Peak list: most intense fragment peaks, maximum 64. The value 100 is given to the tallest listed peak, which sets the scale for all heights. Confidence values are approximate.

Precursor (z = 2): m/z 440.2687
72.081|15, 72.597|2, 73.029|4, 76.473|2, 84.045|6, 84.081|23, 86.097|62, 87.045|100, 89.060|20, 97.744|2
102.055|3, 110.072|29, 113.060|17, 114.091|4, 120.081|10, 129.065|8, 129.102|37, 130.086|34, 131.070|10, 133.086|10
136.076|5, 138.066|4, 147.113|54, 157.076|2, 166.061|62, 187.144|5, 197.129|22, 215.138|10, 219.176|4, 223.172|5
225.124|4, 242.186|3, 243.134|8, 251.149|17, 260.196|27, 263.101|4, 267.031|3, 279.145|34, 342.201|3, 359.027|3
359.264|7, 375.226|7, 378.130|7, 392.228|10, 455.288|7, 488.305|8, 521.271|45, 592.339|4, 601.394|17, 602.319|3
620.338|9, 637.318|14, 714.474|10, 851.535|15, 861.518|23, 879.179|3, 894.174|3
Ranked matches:
- [+27.9949]-HLIEVLK	60%
- [+27.9949]-HLLEVLK	30%
Measured neutral mass: 878.523 Da
Peak labels, assuming the first: Imm-V 72.081 | Imm-E-H2O 84.045 | Imm-K-NH3 84.081 | Imm-L/I 86.097 | Imm-E 102.055 | Imm-H 110.072 | y1-H2O 129.102 | y1-NH3 130.086 | a1 138.066 | y1 147.113 | b1 166.061 | IE-CO internal 215.138 | IE-H2O internal 225.124 | y2-H2O 242.186 | IE internal 243.134 | a2 251.149 | y2 260.196 | b2 279.145 | IEV internal 342.201 | y3 359.264 | b3 392.228 | LIEV internal 455.288 | y4 488.305 | b4 521.271 | y5 601.394 | b5 620.338 | y6 714.474

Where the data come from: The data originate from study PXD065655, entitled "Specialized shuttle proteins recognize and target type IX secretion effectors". The biological source of the sample is Flavobacterium johnsoniae. Conditions of this sample: strain: CJ1827 (streptomycin-resistant derivative of ATCC 17061); material: cell lysate; medium: Casitone Yeast Extract (CYE); extract: anti-GFP co-immunoprecipitation after DSSO cross-linking. Protein cleavage by trypsin. The data come from Q Exactive Plus. Processing: isotope clusters collapsed and converted to charge 1; other peaks left as measured.